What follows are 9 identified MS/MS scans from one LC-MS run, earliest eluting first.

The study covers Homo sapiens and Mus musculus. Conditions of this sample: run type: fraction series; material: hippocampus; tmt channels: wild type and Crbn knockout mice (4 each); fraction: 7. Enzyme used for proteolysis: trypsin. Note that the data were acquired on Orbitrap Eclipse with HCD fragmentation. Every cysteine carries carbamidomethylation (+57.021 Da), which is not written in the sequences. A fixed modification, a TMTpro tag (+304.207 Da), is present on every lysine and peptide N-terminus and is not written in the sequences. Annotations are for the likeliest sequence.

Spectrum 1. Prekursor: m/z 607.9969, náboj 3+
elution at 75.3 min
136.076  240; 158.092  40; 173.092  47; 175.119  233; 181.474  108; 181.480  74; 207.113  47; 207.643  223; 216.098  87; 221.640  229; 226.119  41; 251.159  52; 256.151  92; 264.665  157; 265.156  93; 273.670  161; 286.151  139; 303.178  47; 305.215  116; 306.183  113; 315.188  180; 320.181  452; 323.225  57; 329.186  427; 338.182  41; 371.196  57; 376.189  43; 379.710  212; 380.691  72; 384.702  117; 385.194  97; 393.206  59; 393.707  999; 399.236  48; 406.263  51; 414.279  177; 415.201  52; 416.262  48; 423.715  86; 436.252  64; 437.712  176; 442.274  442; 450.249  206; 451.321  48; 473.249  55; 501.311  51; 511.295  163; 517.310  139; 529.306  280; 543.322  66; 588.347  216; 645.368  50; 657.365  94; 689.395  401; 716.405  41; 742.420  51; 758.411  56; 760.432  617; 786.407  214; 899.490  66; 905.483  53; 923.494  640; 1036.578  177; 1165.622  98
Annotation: {"175.119": "y1", "303.178": "y2", "416.262": "y3", "517.310": "y4", "588.347": "y5", "689.395": "y6", "760.432": "y7", "923.494": "y8", "1036.578": "y9", "1165.622": "y10", "442.274": "b1", "221.640": "b1++", "529.306": "b2", "265.156": "b2++", "657.365": "b3", "329.186": "b3++", "786.407": "b4", "393.707": "b4++", "899.490": "b5", "450.249": "b5++", "158.092": "y1-NH3", "286.151": "y2-NH3", "399.236": "y3-NH3", "742.420": "y7-H2O", "905.483": "y8-H2O", "511.295": "b2-H2O", "256.151": "b2-H2O++", "320.181": "b3-H2O++", "384.702": "b4-H2O++", "385.194": "b4-NH3++", "414.279": "a1", "501.311": "a2", "758.411": "a4", "173.092": "internal AT", "216.098": "internal SQ", "371.196": "internal QEL", "136.076": "imm Y", "305.215": "tag ion"}
ID: HSQELYATATLQR [99%]

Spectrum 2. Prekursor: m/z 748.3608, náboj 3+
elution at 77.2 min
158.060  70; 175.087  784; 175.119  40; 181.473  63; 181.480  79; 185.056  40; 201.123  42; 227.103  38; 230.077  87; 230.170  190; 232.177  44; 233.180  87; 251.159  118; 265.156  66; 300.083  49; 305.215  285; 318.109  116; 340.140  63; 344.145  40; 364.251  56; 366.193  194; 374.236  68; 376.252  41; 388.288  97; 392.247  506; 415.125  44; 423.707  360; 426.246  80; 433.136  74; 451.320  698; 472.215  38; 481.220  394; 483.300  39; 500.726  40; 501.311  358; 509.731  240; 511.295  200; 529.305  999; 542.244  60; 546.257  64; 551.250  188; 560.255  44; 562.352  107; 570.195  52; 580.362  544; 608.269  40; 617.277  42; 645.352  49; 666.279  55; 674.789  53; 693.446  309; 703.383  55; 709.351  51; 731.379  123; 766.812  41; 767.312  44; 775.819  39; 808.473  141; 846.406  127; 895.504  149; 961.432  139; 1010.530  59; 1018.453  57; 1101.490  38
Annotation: {"451.320": "y1", "580.362": "y2", "693.446": "y3", "808.473": "y4", "895.504": "y5", "1010.530": "y6", "392.247": "b1", "529.305": "b2", "265.156": "b2++", "731.379": "b3", "366.193": "b3++", "846.406": "b4", "423.707": "b4++", "961.432": "b5", "481.220": "b5++", "1018.453": "b6", "509.731": "b6++", "560.255": "b7++", "617.277": "b8++", "674.789": "b9++", "775.819": "b11++", "562.352": "y2-H2O", "511.295": "b2-H2O", "472.215": "b5-H2O++", "500.726": "b6-H2O++", "1101.490": "b7-H2O", "551.250": "b7-H2O++", "608.269": "b8-H2O++", "666.279": "b9-NH3++", "766.812": "b11-H2O++", "767.312": "b11-NH3++", "364.251": "a1", "501.311": "a2", "703.383": "a3", "230.077": "internal ND", "318.109": "internal W[Oxidation]D", "340.140": "internal HW[Oxidation]", "433.136": "internal W[Oxidation]DD", "570.195": "internal HW[Oxidation]DD", "305.215": "tag ion"}
ID: SHW[Oxidation]DDGTNDSDLEK [90%]
Protein's organism: Mus musculus

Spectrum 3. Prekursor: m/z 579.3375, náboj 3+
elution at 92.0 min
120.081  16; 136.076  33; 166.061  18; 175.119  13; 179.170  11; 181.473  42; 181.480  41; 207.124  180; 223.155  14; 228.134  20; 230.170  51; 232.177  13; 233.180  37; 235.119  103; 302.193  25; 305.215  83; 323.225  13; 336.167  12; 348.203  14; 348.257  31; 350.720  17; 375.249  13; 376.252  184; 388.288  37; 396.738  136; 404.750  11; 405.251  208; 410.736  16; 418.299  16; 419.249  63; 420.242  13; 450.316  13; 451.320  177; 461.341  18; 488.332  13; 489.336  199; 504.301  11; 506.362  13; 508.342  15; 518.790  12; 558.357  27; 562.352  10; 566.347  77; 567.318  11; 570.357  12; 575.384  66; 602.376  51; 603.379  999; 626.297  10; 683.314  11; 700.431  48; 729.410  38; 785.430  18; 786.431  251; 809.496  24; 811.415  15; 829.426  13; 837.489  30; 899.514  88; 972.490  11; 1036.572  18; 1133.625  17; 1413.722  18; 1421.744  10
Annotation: {"451.320": "y1", "566.347": "y2", "729.410": "y3", "786.431": "y4", "899.514": "y5", "1036.572": "y6", "518.790": "y6++", "1133.625": "y7", "567.318": "y7++", "376.252": "b1", "489.336": "b2", "603.379": "b3", "700.431": "b4", "837.489": "b5", "419.249": "b5++", "504.301": "b7++", "410.736": "b5-NH3++", "348.257": "a1", "461.341": "a2", "575.384": "a3", "809.496": "a5", "207.124": "internal PH-CO", "228.134": "internal LN", "235.119": "internal PH", "348.203": "internal PHI", "683.314": "internal PHIGYD", "136.076": "imm Y", "305.215": "tag ion"}
ID: ALNPHIGYDK [99%]

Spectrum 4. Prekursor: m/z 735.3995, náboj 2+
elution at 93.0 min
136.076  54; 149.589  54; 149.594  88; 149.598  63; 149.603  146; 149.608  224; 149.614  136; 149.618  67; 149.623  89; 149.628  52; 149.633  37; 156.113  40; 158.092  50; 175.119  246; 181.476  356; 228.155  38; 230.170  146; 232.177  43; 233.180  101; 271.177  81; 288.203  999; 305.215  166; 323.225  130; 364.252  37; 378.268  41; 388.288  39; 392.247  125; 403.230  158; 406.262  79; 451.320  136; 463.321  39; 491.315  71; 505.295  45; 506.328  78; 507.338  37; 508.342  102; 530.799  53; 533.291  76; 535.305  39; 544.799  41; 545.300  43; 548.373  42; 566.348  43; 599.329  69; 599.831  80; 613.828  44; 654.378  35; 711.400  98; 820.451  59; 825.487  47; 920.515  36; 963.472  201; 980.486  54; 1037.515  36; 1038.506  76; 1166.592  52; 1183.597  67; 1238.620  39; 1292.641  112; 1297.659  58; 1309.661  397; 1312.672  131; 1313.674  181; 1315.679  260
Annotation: {"175.119": "y1", "288.203": "y2", "403.230": "y3", "392.247": "b1", "491.315": "b2", "654.378": "b3", "711.400": "b4", "158.092": "y1-NH3", "271.177": "y2-NH3", "364.252": "a1", "463.321": "a2", "136.076": "imm Y", "305.215": "tag ion"}
ID: SVYGLQN[Deamidated]DIR [90%] / SVYGLQ[Deamidated]NDIR [10%]

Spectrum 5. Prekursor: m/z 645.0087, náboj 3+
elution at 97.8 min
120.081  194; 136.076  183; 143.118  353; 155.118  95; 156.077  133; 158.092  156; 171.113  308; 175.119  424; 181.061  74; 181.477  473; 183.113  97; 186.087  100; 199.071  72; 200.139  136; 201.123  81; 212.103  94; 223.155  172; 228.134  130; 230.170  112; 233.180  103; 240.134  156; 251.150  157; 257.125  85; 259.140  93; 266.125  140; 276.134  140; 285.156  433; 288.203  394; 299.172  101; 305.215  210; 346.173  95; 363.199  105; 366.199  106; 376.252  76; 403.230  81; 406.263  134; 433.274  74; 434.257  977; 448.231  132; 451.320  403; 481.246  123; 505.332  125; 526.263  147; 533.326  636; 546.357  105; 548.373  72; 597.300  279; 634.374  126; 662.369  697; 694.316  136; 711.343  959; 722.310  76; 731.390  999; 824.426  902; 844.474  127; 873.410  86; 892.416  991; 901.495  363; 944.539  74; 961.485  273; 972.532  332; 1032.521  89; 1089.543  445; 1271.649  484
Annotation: {"175.119": "y1", "363.199": "y3", "526.263": "y4", "597.300": "y5", "711.343": "y6", "824.426": "y7", "961.485": "y8", "481.246": "y8++", "1032.521": "y9", "1089.543": "y10", "1271.649": "y12", "434.257": "b1", "533.326": "b2", "662.369": "b3", "731.390": "b4", "844.474": "b5", "901.495": "b6", "972.532": "b7", "158.092": "y1-NH3", "259.140": "y2-NH3", "346.173": "y3-NH3", "694.316": "y6-NH3", "406.263": "a1", "505.332": "a2", "634.374": "a3", "944.539": "a7", "143.118": "internal IG-CO", "155.118": "internal S[Dehydrated]I-CO", "171.113": "internal IG", "181.061": "internal ES[Dehydrated]-H2O", "183.113": "internal S[Dehydrated]I", "186.087": "internal NA", "199.071": "internal ES[Dehydrated]", "200.139": "internal LN-CO", "223.155": "internal HL-CO", "228.134": "internal LN", "240.134": "internal S[Dehydrated]IG", "251.150": "internal HL", "266.125": "internal GAH", "299.172": "internal LNA", "136.076": "imm Y", "305.215": "tag ion"}
ID: EVES[Dehydrated]IGAHLNAYSTR [90%]
Protein's organism: Mus musculus

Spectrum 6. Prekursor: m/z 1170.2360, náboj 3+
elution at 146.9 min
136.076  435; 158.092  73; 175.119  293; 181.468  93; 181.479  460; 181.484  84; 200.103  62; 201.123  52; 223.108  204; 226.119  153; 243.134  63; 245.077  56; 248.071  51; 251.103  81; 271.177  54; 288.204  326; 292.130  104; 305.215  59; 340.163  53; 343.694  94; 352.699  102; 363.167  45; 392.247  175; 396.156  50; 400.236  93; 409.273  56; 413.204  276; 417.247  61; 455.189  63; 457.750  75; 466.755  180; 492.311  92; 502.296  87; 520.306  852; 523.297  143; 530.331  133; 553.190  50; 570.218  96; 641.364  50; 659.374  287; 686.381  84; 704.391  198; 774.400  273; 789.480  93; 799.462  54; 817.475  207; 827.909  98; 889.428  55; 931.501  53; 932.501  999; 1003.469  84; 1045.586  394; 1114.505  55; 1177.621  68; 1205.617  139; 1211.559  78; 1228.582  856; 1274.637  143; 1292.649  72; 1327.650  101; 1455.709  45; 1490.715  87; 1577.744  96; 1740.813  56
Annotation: {"175.119": "y1", "288.204": "y2", "417.247": "y3", "530.331": "y4", "659.374": "y5", "774.400": "y6", "889.428": "y7", "1003.469": "y8", "1228.582": "y10", "1327.650": "y11", "1490.715": "y12", "1577.744": "y13", "1740.813": "y14", "392.247": "b1", "520.306": "b2", "704.391": "b4", "817.475": "b5", "932.501": "b6", "1045.586": "b7", "1205.617": "b8", "1292.649": "b9", "1455.709": "b10", "158.092": "y1-NH3", "271.177": "y2-NH3", "641.364": "y5-H2O", "1114.505": "y9-NH3", "1211.559": "y10-NH3", "502.296": "b2-H2O", "686.381": "b4-H2O", "799.462": "b5-H2O", "1274.637": "b9-H2O", "492.311": "a2", "789.480": "a5", "1177.621": "a8", "200.103": "internal QA", "201.123": "internal SL", "223.108": "internal SY-CO", "226.119": "internal QP", "243.134": "internal EL", "245.077": "internal DE", "248.071": "internal CS", "251.103": "internal SY", "292.130": "internal YQ", "340.163": "internal PQN", "363.167": "internal YQA", "413.204": "internal PSLD", "455.189": "internal PQND", "570.218": "internal PQNDD", "136.076": "imm Y", "305.215": "tag ion"}
ID: SQPSLDLCSYQALYSYVPQNDDELELR at M+1 [99%]
Protein's organism: Mus musculus

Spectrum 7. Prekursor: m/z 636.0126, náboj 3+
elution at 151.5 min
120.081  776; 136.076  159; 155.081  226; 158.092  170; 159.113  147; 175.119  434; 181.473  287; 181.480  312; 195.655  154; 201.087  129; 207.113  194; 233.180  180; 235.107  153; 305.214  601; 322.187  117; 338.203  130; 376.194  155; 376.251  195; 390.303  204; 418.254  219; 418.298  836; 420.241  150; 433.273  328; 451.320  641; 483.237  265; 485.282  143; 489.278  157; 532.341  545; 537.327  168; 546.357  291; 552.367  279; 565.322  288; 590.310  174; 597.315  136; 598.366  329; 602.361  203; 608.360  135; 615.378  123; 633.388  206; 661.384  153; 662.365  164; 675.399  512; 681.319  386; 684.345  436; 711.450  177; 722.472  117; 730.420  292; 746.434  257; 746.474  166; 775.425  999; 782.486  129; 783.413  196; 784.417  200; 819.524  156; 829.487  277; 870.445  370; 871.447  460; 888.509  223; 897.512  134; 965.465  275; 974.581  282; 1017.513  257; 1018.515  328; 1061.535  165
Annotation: {"175.119": "y1", "322.187": "y2", "597.315": "y4", "684.345": "y5", "783.413": "y6", "870.445": "y7", "1017.513": "y8", "418.298": "b1", "532.341": "b2", "775.425": "b4", "888.509": "b5", "158.092": "y1-NH3", "390.303": "a1", "120.081": "imm F", "305.214": "tag ion", "784.417": "y6 iso1", "871.447": "y7 iso1", "1018.515": "y8 iso1"}
ID: LNQDLFSVSFQFR at M+1 [99%]

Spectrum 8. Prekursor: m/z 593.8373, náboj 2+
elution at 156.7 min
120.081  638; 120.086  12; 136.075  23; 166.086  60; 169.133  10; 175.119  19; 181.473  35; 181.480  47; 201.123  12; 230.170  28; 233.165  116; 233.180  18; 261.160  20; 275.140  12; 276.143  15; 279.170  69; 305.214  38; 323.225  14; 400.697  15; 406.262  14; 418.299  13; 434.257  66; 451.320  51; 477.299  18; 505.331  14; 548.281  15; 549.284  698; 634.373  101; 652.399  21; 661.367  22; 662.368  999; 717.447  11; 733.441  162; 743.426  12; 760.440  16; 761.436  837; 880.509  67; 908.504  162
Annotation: {"166.086": "y1", "279.170": "y2", "434.257": "b1", "549.284": "b2", "662.368": "b3", "761.436": "b4", "908.504": "b5", "261.160": "y2-H2O", "743.426": "b4-H2O", "406.262": "a1", "634.373": "a3", "733.441": "a4", "880.509": "a5", "120.081": "imm F", "305.214": "tag ion"}
ID: EDLVFIF [99%]

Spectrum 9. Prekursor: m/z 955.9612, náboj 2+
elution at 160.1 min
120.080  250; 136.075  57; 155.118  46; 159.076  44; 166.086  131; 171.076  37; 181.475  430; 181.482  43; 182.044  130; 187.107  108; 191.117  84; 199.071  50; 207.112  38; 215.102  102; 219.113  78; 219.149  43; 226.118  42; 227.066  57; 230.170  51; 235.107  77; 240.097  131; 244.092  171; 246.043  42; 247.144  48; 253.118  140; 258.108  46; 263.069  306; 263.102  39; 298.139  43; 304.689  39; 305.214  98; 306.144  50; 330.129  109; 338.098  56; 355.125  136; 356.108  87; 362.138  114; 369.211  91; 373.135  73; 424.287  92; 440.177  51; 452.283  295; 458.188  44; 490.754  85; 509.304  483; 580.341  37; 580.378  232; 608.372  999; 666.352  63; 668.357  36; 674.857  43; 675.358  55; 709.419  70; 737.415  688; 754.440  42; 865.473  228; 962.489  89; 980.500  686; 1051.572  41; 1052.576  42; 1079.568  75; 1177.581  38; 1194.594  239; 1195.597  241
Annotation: {"166.086": "y1", "253.118": "y2", "452.283": "b1", "509.304": "b2", "608.372": "b3", "737.415": "b4", "865.473": "b5", "980.500": "b6", "1079.568": "b7", "1194.594": "b8", "235.107": "y2-H2O", "306.144": "y3-H2O", "962.489": "b6-H2O", "424.287": "a1", "580.378": "a3", "709.419": "a4", "1051.572": "a7", "159.076": "internal AS", "187.107": "internal DV-CO", "191.117": "internal FA-CO", "215.102": "internal DV", "219.113": "internal FA", "219.149": "internal VF-CO", "240.097": "internal EQ-H2O", "244.092": "internal QD", "247.144": "internal VF", "258.108": "internal EQ", "263.069": "internal DM[Oxidation]", "330.129": "internal DVD", "355.125": "internal EQD-H2O", "362.138": "internal VDM[Oxidation]", "373.135": "internal EQD", "458.188": "internal QDVD", "120.080": "imm F", "305.214": "tag ion", "1052.576": "a7 iso1", "1195.597": "b8 iso1"}
ID: FGVEQDVDM[Oxidation]VFASF [99%]